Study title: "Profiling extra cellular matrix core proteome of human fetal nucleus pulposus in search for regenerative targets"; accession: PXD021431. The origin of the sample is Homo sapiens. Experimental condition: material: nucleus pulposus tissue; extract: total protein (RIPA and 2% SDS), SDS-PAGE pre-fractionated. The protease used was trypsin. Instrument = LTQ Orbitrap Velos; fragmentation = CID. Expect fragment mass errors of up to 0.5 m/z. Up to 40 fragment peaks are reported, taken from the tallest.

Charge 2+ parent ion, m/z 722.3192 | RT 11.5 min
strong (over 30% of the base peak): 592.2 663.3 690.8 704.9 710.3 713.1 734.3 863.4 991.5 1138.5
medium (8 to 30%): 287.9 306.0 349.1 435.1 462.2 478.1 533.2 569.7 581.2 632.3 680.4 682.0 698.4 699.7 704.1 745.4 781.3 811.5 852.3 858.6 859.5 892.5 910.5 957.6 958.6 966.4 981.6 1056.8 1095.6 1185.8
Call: [Carbamidomethyl]-FTFQEAANEC[Propionamide]R [70%]; or something unlisted [30%]
Ions assigned: y2 = 349.1; b3-18 = 435.1; y3 = 478.1; y9^2 = 569.7; b4 = 581.2; y4 = 592.2; y5 = 663.3; b5 = 710.3; precursor-18^2 = 713.1; y6 = 734.3; b6 = 781.3; b7 = 852.3; y7 = 863.4; b8 = 966.4; y8 = 991.5; b9 = 1095.6; y9 = 1138.5